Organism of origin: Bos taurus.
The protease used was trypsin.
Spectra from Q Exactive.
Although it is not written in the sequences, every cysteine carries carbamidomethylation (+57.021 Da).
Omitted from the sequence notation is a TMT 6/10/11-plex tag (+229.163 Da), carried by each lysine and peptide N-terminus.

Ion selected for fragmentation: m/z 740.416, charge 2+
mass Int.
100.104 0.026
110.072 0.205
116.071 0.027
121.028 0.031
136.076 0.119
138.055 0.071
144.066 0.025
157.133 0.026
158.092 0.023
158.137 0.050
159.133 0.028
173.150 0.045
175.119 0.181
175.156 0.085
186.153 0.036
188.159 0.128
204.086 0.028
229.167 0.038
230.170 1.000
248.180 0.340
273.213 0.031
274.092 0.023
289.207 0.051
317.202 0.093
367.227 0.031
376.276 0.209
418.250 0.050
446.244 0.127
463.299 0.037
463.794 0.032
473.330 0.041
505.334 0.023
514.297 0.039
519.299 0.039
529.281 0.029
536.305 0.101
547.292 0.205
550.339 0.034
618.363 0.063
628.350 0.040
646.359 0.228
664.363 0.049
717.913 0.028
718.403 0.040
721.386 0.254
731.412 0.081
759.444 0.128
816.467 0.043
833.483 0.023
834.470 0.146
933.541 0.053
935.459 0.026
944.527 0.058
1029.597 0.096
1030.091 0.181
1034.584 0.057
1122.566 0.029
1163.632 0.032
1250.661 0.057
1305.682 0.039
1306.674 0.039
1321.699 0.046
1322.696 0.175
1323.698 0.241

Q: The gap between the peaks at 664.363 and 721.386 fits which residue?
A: The step is 57.023; glycine (G) has residue mass 57.021 and matches it.

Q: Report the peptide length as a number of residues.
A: Peptide length = 9 residues.

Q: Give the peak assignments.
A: y1+ +K at 376.276 | y2+ +C at 536.305 | y3+ +Q at 664.363 | y4+ +G at 721.386 | y5+ +I at 834.470 | y6+ +V at 933.541 | y7+ +T at 1034.584 | y8+ +E at 1163.632 | b1+ +S at 317.202 | b2+ +E at 446.244 | b3+ +T at 547.292 | b4+ +V at 646.359 | b5+ +I at 759.444 | b6+ +G at 816.467 | b7+ +Q at 944.527 | b3-H2O+ at 529.281 | b4-H2O+ at 628.350 | a1+ at 289.207 | a2+ at 418.250 | a3+ at 519.299 | a4+ at 618.363 | prec-H2O++ at 731.412 | intact tag at 230.170

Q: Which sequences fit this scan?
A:
1. SETVIGQCK (prob. 0.99)

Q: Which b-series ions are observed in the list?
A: b1, b2, b3, b4, b5, b6 and b7.

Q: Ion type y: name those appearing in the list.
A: y1, y2, y3, y4, y5, y6, y7 and y8.

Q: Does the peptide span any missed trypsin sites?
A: No site was missed.

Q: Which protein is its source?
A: Histidine-rich glycoprotein (BTHRG, Q9BGU1), residues 101 to 109; it is shared, with other genes numbering 2.